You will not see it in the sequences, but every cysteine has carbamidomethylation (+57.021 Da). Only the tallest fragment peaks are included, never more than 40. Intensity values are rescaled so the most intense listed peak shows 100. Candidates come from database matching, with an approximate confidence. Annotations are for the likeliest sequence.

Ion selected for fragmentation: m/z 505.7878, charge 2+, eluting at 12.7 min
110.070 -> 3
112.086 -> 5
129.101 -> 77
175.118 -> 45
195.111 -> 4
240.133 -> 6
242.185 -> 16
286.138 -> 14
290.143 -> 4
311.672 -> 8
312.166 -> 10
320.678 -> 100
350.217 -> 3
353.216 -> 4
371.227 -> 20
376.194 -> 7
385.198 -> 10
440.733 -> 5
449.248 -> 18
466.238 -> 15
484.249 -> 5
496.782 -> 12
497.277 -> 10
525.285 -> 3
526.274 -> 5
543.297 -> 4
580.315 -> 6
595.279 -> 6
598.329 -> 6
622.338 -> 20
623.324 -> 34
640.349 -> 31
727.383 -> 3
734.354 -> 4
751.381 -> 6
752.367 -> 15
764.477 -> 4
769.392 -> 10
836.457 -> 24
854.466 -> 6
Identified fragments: -
Best match: no reliable match
Observed mass: 1009.561 Da

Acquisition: Protease for the digest: trypsin. MS/MS on Orbitrap Exploris 480, fragmentation by HCD.